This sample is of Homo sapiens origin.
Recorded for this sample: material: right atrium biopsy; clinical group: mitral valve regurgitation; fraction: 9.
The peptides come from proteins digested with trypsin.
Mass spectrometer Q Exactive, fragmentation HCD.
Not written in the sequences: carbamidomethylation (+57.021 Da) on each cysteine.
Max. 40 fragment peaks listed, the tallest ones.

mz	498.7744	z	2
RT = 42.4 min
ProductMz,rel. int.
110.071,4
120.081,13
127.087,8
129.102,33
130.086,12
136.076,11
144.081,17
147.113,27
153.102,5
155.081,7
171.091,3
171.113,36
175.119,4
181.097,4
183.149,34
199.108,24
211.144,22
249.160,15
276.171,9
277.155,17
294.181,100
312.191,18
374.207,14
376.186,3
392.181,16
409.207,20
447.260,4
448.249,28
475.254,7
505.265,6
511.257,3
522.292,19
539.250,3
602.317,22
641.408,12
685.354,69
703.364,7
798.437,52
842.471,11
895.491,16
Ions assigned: 147.113 -> y1, 294.181 -> y2, 409.207 -> y3, 522.292 -> y4, 685.354 -> y5, 798.437 -> y6, 895.491 -> y7, 448.249 -> y7++, 199.108 -> b2, 312.191 -> b3, 475.254 -> b4, 703.364 -> b6, 129.102 -> y1-H2O, 130.086 -> y1-NH3, 276.171 -> y2-H2O, 277.155 -> y2-NH3, 392.181 -> y3-NH3, 505.265 -> y4-NH3, 181.097 -> b2-H2O, 171.113 -> a2, 447.260 -> a4, 183.149 -> int PL-CO, 211.144 -> int PL, 374.207 -> int PLY, 376.186 -> int IDF, 539.250 -> int YIDF, 602.317 -> int PLYID, 120.081 -> imm F, 136.076 -> imm Y
Leading candidate: TPLYIDFK - very high, 99%
Chemical formula: C49H73N9O13 | Monoisotopic mass: 995.5328 Da | Precursor mass error: +1.5 ppm | Intensity explained: 88% | From protein: Bone morphogenetic protein 10 (BMP10, O95393) | Position in protein: 326-333 | Taxon: Homo sapiens